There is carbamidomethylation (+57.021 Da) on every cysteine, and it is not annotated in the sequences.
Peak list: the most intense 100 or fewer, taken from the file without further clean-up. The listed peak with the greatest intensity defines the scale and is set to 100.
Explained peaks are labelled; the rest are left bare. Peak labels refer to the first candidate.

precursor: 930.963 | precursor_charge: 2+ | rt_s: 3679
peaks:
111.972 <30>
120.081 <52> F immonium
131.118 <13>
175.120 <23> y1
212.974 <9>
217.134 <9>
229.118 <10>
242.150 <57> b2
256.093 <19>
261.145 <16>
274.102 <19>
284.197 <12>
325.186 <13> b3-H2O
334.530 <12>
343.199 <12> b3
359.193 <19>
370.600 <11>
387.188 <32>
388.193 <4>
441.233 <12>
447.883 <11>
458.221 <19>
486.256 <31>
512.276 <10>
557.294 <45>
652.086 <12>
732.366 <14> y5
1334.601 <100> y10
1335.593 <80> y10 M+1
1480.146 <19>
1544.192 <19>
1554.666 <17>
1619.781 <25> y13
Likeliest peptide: IQTALPFNEDELWER
Confidence in the match: probable
Modified residues: none | Monoisotopic mass: 1859.9054 Da | Backbone bonds with an ion: 5 of 14 | Observed mass: 1859.911 Da | Residues the ladder does not order: I1-Q2, A4-L5, P6-D10, E11-E14

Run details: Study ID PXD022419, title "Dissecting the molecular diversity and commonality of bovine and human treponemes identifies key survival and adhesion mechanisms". Experimental condition: organism: Treponema pedis; material: cell pellet. Digest: trypsin. The mass spectrometer used for acquisition was Q Exactive.